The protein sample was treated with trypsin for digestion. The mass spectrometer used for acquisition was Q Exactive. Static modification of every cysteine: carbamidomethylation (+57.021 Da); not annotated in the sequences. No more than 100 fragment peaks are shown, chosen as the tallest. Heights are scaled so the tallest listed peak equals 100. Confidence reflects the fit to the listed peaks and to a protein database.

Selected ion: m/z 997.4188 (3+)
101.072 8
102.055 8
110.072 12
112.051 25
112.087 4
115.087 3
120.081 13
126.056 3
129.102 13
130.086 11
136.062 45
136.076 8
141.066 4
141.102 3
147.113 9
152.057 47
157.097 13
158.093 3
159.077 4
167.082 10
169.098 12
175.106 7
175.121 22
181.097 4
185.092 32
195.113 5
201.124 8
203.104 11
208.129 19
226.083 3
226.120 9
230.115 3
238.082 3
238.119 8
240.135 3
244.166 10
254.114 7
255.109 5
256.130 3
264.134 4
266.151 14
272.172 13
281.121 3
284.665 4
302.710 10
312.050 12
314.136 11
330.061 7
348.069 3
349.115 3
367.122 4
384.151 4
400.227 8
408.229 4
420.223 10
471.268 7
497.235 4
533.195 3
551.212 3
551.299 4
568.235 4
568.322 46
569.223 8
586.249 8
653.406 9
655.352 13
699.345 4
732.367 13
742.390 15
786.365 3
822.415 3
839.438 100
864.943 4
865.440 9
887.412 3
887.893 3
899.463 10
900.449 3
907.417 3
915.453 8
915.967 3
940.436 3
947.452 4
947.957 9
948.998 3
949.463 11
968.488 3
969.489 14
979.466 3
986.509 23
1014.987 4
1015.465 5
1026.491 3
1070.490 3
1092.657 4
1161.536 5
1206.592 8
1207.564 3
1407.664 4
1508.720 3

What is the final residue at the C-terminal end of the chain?
The residue is arginine (R).

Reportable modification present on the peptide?
Yes, this peptide carries phosphorylation on T6 and phosphorylation on T8.

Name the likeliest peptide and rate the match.
TTENGT[+79.9663]PT[+79.9663]PSAHQTSNGYFPSSPPAQR (strong, 85%); or TTENGT[+79.9663]PTPS[+79.9663]AHQTSNGYFPSSPPAQR (very weak, 5%)

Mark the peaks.
175.121 is y1, 471.268 is y4, 568.322 is y5, 284.665 is y5++, 655.352 is y6, 742.390 is y7, 839.438 is y8, 420.223 is y8++, 986.509 is y9, 1206.592 is y11, 1407.664 is y13, 1508.720 is y14, 887.412 is y16++, 1014.987 is y19++, 203.104 is b2, 158.093 is y1-NH3, 551.299 is y5-NH3, 822.415 is y8-NH3, 968.488 is y9-H2O, 969.489 is y9-NH3, 185.092 is b2-H2O, 314.136 is b3-H2O, 586.249 is b6-H3PO4, 175.106 is a2, 141.066 is int SA-H2O, 141.102 is int PA-CO, 159.077 is int SA, 169.098 is int PA, 195.113 is int PP, 230.115 is int QT, 238.119 is int PSA-H2O, 256.130 is int PSA, 266.151 is int PPA, 101.072 is imm(Q), 102.055 is imm(E), 110.072 is imm(H), 112.087 is imm(R-NH3), 120.081 is imm(F), 136.076 is imm(Y)

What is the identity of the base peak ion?
m/z 839.438 is due to y8, that is, the last 8 residues (PSSPPAQR), charge 1+.

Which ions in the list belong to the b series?
b2.

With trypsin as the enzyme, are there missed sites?
Missed sites: 0.